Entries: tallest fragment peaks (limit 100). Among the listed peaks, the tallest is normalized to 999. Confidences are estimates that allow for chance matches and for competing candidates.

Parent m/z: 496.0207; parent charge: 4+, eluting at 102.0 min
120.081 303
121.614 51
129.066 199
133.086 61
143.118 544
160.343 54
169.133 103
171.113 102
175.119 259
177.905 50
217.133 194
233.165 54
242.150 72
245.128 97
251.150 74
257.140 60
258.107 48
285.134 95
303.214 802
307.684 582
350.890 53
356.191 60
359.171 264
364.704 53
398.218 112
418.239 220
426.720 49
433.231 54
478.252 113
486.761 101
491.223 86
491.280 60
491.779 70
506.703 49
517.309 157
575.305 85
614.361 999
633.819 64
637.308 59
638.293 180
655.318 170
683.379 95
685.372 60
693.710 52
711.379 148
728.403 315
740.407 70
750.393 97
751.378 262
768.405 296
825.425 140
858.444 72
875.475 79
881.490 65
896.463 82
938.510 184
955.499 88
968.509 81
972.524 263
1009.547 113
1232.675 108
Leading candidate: AGIQEIHFLPFNPVDKR 0.99
PTMs: none
Elemental formula: C92H141N25O24
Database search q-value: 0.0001
Protein: Plasma membrane ATPase (AXG93_3856s1110, A0A176VXJ0)
Annotation:
  614.361 y5
  303.214 y2
  307.684 y5(2+)
  143.118 int GI-CO
  728.403 y6
  120.081 Imm-F
  359.171 int PFN
  972.524 y8
  175.119 y1
  418.239 y3
  129.066 b2
  217.133 int PF-CO
  517.309 y4
  711.379 y6-NH3
  478.252 y8-NH3(2+)
  1009.547 b9
  398.218 int IHF
  1232.675 y10
  171.113 int GI
  486.761 y8(2+)
  245.128 int PF
  285.134 int HF
  955.499 y8-NH3
  896.463 b8
  875.475 y7
  251.150 int IH
  858.444 y7-NH3
  242.150 b3
  257.140 int HF-CO
  356.191 y6-NH3(2+)
  685.372 y11(2+)
  364.704 y6(2+)
  258.107 int QE

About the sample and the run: Species of origin: Marchantia polymorpha. Protease used: trypsin. Data were collected with HCD fragmentation on Orbitrap Exploris 480.